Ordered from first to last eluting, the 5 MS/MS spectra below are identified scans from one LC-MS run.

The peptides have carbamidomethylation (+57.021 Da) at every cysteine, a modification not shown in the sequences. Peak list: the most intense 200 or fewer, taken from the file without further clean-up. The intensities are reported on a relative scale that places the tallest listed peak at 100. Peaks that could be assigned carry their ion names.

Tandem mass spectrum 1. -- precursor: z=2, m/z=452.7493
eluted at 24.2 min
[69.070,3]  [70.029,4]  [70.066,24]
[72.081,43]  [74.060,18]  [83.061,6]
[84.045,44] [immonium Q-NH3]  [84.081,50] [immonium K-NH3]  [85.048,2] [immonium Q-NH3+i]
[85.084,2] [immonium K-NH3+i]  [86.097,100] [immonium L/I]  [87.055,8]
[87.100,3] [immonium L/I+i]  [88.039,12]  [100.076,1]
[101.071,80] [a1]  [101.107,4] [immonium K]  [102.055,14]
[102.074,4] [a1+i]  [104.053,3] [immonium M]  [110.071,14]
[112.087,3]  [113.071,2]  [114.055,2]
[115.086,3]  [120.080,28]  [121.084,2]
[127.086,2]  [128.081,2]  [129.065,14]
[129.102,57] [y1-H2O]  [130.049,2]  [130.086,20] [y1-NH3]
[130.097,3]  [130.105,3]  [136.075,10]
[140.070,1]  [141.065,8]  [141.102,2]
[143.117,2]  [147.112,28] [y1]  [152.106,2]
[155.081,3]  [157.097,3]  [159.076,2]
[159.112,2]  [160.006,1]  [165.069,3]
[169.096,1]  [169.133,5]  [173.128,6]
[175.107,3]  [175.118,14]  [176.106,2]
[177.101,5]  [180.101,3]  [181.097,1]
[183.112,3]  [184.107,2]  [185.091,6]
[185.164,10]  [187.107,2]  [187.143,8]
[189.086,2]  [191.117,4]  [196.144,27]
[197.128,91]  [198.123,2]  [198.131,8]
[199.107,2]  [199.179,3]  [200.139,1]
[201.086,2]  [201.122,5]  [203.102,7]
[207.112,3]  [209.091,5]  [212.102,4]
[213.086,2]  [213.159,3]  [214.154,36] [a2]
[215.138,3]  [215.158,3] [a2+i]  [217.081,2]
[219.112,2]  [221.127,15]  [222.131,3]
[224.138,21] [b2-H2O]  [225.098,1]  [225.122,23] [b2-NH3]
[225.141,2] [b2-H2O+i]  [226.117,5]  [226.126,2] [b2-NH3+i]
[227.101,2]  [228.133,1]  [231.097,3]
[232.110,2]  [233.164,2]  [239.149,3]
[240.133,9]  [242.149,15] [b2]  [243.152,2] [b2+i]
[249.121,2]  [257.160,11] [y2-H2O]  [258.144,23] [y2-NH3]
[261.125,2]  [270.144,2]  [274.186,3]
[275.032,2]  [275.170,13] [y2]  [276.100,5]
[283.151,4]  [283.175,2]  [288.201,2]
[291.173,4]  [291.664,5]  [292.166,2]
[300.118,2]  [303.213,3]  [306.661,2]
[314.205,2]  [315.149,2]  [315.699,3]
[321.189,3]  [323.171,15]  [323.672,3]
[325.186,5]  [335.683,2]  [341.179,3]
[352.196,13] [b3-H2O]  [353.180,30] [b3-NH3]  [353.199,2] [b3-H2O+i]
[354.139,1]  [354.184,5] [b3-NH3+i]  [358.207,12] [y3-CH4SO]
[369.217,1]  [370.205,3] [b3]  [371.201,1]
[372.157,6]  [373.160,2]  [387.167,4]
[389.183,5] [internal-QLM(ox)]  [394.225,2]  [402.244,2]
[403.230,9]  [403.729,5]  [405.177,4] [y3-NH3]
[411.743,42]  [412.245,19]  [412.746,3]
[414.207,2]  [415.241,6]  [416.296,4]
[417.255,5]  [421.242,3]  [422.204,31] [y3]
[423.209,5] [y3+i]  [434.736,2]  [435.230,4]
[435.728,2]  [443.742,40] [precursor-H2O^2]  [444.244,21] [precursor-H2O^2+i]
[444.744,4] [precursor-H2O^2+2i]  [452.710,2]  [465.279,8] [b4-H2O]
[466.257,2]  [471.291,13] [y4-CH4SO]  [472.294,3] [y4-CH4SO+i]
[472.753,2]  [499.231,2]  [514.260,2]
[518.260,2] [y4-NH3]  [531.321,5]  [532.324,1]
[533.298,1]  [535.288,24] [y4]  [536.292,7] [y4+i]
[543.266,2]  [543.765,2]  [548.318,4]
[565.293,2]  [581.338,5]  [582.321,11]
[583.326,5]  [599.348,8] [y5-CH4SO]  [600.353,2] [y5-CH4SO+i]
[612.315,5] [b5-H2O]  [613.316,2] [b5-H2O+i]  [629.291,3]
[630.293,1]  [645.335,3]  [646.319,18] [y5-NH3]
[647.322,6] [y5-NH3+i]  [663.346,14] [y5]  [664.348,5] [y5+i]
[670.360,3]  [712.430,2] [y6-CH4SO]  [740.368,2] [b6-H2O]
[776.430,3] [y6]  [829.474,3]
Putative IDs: {"QLQLM(ox)QK": "99%"}
Mods: oxidation on M5
Cleavages seen: 6 of 6
Stretches of unproven order: none

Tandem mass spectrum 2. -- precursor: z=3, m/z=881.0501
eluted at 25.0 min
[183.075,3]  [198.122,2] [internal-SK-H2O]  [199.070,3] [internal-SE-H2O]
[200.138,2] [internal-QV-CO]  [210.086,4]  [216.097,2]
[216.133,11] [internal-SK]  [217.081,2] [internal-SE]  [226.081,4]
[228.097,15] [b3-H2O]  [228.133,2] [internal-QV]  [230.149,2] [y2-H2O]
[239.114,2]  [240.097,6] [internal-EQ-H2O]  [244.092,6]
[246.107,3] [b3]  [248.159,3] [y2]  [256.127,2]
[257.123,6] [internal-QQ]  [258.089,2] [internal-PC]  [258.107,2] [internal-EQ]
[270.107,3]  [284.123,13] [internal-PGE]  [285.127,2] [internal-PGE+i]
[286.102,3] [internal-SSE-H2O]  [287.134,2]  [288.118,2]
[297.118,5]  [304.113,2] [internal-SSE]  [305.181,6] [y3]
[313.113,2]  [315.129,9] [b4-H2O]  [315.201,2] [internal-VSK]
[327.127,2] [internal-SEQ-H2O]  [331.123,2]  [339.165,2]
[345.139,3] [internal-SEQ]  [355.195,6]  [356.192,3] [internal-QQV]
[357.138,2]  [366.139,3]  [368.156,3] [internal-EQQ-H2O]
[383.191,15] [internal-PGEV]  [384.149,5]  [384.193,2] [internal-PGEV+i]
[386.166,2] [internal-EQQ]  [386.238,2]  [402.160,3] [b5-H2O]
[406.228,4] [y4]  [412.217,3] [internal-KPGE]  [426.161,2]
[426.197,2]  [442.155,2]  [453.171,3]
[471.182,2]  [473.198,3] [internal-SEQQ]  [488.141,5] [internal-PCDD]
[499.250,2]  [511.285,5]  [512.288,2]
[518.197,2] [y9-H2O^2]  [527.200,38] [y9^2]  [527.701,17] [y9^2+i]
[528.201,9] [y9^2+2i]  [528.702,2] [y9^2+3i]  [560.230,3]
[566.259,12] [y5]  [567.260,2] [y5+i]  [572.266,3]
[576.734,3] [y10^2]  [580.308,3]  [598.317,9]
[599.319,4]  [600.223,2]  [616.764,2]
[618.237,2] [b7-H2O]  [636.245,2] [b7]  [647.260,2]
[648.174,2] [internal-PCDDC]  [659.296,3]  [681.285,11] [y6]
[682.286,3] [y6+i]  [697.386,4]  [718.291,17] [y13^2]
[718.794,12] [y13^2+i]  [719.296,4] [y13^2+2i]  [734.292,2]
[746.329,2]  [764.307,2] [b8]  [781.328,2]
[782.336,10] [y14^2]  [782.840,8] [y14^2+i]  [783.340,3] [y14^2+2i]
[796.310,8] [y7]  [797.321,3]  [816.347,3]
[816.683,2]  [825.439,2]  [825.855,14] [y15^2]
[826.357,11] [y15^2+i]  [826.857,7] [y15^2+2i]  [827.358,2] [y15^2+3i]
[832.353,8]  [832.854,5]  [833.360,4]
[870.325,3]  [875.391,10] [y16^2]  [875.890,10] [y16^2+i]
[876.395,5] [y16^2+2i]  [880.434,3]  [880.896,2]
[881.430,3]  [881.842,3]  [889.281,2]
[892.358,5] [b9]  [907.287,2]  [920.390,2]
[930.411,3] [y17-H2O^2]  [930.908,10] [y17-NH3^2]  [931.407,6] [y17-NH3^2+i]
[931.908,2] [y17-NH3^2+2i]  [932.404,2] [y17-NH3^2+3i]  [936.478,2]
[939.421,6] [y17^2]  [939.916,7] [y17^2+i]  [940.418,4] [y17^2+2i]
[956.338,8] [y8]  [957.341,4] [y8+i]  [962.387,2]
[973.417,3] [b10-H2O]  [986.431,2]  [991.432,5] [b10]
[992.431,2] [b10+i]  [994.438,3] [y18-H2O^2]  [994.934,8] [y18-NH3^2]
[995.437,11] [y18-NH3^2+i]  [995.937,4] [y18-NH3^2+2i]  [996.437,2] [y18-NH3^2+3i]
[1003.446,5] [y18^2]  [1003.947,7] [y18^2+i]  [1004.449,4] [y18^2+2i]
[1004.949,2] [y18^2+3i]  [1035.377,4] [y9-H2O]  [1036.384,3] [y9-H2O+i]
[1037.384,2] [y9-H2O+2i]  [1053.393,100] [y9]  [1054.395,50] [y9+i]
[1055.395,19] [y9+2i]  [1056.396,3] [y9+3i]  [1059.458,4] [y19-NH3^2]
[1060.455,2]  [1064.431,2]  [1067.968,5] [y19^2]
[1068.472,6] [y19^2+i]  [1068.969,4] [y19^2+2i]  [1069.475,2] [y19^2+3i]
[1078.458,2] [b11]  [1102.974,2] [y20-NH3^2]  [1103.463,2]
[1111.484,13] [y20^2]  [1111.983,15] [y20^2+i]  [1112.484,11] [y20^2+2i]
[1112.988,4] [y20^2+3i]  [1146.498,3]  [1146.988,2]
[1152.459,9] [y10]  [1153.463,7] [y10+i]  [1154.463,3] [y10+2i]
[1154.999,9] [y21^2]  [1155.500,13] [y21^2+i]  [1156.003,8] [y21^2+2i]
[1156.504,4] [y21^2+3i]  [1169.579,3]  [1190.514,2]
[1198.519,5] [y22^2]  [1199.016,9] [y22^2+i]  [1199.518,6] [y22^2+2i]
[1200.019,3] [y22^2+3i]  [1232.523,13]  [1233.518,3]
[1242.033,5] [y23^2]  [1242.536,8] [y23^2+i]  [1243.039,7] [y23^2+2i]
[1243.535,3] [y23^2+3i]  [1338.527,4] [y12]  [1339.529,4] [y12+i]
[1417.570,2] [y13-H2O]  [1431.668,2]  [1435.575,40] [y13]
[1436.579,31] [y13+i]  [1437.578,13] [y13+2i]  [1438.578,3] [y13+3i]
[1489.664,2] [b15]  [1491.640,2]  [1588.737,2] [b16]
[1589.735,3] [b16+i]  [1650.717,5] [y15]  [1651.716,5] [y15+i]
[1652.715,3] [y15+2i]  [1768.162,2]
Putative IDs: {"ASSSSSEQQVSKPGEVPCDDCTGTK": "99%"}
Mods: only the fixed ones
Cleavages seen: 21 of 24
Stretches of unproven order: A1-S2, G14-E15, T24-K25

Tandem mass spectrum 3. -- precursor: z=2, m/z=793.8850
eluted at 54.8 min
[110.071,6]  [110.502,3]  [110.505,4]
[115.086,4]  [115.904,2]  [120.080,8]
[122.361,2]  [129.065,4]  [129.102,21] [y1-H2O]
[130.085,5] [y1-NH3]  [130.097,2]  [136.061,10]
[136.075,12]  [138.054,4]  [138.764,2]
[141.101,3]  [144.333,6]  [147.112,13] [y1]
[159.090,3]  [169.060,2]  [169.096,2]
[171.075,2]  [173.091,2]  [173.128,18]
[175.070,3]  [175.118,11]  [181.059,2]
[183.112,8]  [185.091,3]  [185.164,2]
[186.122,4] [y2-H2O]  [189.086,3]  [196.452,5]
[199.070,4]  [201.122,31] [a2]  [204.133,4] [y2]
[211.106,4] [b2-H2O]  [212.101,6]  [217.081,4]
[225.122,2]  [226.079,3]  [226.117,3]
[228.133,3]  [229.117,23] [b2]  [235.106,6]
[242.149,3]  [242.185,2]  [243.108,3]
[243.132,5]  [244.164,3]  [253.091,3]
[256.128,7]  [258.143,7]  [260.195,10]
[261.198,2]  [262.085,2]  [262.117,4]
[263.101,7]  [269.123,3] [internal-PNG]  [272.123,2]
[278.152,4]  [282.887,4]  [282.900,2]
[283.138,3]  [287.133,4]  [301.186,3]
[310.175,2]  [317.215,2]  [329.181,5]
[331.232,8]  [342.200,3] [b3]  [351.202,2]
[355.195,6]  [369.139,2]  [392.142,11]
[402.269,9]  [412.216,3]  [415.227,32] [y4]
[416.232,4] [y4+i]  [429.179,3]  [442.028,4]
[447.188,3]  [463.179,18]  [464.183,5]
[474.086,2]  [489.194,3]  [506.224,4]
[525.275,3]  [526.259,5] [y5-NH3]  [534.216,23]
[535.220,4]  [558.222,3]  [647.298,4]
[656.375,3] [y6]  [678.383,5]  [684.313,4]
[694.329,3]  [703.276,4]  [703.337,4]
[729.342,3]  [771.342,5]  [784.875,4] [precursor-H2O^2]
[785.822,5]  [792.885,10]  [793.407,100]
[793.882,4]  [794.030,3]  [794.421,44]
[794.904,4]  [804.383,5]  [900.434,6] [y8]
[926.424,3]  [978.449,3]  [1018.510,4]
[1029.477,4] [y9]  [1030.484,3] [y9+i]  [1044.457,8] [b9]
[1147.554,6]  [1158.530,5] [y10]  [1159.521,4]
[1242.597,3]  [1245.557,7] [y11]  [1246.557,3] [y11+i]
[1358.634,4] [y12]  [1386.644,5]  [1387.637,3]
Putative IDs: {"EVLSEEDELQPNGK": "90%"}
Mods: none
Cleavages seen: 10 of 13
Stretches of unproven order: E1-V2, D7-E8, P11-N12

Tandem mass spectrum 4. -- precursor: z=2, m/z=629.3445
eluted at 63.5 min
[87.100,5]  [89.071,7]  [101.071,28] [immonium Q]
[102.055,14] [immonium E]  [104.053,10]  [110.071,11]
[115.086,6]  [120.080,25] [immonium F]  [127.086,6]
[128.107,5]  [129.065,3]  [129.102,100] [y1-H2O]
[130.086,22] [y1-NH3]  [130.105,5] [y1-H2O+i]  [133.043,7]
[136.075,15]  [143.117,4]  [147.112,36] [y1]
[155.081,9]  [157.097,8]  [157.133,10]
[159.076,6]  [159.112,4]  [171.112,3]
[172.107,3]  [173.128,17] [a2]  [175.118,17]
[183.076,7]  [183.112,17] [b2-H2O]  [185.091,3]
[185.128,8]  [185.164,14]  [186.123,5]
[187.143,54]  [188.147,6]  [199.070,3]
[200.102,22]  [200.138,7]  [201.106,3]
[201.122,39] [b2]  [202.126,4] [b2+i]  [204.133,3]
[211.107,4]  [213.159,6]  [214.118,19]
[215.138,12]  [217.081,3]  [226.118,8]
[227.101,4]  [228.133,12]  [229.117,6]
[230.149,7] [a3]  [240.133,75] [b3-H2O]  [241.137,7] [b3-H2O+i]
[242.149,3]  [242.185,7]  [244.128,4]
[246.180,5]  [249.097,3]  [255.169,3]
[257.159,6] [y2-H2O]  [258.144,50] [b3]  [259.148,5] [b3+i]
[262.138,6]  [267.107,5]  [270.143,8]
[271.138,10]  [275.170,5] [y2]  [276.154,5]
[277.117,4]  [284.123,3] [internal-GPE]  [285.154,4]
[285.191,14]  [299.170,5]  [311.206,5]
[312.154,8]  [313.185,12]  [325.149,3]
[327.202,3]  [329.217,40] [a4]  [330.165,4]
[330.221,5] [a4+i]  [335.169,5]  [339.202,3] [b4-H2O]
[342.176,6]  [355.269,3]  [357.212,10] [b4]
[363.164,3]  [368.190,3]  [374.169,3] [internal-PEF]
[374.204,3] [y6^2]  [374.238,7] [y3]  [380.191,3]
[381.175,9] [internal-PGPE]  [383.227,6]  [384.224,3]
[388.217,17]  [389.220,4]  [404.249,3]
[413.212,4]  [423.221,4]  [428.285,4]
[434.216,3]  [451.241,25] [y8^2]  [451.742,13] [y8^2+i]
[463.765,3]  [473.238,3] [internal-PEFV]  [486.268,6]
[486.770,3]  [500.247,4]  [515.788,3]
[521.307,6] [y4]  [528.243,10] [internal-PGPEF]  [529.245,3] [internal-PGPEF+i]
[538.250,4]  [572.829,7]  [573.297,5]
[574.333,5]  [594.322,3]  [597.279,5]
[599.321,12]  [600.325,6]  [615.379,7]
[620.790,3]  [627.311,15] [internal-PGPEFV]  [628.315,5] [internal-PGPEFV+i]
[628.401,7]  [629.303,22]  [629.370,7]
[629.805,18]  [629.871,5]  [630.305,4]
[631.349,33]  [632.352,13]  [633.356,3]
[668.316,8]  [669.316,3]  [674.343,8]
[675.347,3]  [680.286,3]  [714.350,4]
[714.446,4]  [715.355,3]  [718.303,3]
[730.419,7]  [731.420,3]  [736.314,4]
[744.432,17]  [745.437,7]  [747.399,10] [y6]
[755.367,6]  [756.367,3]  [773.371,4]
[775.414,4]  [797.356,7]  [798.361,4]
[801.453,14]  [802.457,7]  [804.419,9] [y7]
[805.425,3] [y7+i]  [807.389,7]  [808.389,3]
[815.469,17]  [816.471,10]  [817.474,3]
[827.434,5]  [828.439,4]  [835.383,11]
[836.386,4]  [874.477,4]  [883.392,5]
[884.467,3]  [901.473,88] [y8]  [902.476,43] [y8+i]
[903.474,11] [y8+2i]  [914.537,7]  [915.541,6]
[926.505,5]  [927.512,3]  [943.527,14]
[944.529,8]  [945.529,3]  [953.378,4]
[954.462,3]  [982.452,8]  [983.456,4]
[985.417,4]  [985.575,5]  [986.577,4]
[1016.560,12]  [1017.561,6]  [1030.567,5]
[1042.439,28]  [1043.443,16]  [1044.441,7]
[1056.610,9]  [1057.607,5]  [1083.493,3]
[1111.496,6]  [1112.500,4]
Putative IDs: {"VTGVPGPEFVQK": "99%"}
Mods: none
Cleavages seen: 9 of 11
Stretches of unproven order: V1-T2, P7-E8
Probably co-isolated: VGGVQALGGTGALR, charge 2, m/z 628.36; its peaks: b2 157.097, y1 175.118, b3 214.118, b4 313.185, y7 631.349, y8 744.432, y9 815.469, y10 943.527

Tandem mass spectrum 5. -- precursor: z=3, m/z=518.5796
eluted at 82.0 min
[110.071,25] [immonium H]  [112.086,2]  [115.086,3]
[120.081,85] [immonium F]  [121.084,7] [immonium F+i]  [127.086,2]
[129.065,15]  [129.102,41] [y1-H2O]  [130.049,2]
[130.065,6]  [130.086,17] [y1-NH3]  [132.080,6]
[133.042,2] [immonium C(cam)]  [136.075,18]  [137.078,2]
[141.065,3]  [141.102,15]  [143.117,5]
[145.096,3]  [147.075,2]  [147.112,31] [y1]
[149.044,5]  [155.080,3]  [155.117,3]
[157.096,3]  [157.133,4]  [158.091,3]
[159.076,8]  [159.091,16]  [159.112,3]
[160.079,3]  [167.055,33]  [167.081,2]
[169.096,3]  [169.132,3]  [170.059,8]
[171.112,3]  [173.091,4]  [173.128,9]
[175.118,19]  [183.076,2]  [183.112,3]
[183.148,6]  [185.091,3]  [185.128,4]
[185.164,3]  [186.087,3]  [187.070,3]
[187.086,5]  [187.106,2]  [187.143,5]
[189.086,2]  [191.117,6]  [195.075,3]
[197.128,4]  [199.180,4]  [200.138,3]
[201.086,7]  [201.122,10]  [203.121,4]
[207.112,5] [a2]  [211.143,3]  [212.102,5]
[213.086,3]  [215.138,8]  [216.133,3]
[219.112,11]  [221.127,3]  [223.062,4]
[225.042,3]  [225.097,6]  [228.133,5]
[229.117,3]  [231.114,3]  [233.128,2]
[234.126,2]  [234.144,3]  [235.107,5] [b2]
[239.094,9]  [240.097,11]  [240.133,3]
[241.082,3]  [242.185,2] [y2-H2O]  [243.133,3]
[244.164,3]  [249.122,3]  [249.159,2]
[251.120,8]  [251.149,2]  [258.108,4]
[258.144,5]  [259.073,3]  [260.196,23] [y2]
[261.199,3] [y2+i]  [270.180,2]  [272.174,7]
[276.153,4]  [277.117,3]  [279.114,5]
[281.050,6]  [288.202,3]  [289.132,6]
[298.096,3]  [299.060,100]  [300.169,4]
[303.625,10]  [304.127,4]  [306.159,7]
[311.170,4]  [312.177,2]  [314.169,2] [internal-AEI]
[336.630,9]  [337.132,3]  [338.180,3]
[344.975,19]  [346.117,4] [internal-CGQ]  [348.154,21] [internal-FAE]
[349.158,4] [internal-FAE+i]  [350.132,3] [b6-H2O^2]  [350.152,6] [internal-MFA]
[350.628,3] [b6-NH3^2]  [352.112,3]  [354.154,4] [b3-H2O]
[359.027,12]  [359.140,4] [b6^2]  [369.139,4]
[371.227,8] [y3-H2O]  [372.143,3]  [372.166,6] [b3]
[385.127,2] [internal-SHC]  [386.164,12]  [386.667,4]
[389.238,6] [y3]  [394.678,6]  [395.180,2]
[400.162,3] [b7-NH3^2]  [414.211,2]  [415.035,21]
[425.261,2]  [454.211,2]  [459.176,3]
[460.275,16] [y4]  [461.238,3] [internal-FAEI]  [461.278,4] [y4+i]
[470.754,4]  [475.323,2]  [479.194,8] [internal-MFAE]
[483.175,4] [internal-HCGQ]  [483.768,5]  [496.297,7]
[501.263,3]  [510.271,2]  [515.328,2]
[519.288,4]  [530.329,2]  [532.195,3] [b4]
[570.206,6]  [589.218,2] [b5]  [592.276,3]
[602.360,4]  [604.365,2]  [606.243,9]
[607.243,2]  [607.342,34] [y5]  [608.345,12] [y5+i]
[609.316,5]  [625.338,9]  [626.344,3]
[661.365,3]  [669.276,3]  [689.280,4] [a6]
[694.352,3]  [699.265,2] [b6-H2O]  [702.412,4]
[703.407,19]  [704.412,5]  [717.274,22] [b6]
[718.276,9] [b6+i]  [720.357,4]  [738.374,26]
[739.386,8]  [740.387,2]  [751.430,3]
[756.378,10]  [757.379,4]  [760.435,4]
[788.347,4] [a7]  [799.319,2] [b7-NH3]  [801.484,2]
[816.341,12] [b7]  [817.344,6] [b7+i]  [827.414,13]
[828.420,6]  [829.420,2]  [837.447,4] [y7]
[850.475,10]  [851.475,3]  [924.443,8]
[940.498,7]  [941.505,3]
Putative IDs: {"FSHCGQVMFAEIK": "99%"}
Mods: only the fixed ones
Cleavages seen: 11 of 12
Stretches of unproven order: F1-S2

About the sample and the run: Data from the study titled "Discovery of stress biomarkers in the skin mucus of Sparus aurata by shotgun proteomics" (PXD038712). The sample is from Sparus aurata. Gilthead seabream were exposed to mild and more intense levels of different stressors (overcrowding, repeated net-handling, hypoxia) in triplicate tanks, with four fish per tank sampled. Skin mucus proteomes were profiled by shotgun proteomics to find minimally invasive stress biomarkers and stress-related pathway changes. Experimental condition: material: skin mucus; treatment: hypoxia. The digestion used trypsin. Analysis was carried out on Q Exactive.